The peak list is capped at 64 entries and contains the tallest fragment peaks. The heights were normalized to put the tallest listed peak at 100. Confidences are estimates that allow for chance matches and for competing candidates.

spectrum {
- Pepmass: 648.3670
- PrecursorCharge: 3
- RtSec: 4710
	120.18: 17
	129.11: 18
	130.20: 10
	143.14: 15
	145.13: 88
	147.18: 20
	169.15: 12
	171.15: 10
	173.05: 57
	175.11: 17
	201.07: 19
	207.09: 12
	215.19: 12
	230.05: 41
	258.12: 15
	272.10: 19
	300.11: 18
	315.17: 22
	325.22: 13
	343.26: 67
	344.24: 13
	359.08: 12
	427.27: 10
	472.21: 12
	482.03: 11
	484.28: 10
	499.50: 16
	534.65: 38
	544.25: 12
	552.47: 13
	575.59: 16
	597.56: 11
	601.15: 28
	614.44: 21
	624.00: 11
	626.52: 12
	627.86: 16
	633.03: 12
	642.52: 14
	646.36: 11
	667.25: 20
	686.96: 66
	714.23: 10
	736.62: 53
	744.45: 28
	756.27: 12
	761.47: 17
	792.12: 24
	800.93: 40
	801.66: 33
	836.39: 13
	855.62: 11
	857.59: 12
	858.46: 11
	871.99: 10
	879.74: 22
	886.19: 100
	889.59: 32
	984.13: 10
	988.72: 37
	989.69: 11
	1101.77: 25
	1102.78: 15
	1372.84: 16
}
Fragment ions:
ion	m/z
y1	147.18
y5	499.50
y6	614.44
y7	761.47
y8	889.59
y9	988.72
y10	1101.77
y11^2	601.15
y13	1372.84
y13^2	686.96
y14^2	736.62
y15^3	534.65
y16^2	857.59
y17^2	886.19
b2	173.05
b3	230.05
b5	472.21
y1-H2O	129.11
y7-NH3	744.45
a2	145.13
b4-H2O or y3-H2O	325.22
y3 or b4	343.26
b16-H2O^2 or y15-H2O^2	792.12
y15^2 or b16^2	800.93
p-H2O^3	642.52
immonium F	120.18
y9 13C	989.69
y10 13C	1102.78
Candidate peptides:
* TAGLEVGDVIVKFN(+0.98)GVPVK: probable
Modified residues: deamidation on N14
Calculated mass: 1942.0775 Da
Bonds covered: 13 of 18
Neutral mass: 1942.079 Da

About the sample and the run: The sample was obtained from Methylorubrum extorquens PA1. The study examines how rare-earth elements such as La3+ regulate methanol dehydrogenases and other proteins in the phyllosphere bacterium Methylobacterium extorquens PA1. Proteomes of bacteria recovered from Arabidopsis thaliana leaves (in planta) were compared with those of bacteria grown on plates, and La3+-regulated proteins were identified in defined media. Cells lysed in 8 M urea by sonication, reduced with TCEP, alkylated with iodoacetamide, trypsin-digested, C18-desalted; nanoLC on a 50 cm EASY-Spray C18 column, Orbitrap Fusion DDA top-speed with HCD and ion-trap MS2. Experimental condition: strain: PA1; material: bacterial cells. The proteins underwent trypsin digestion. Mass spectrometer Orbitrap Fusion, fragmentation HCD. Fragments were measured at unit resolution, so match them within 0.5 m/z.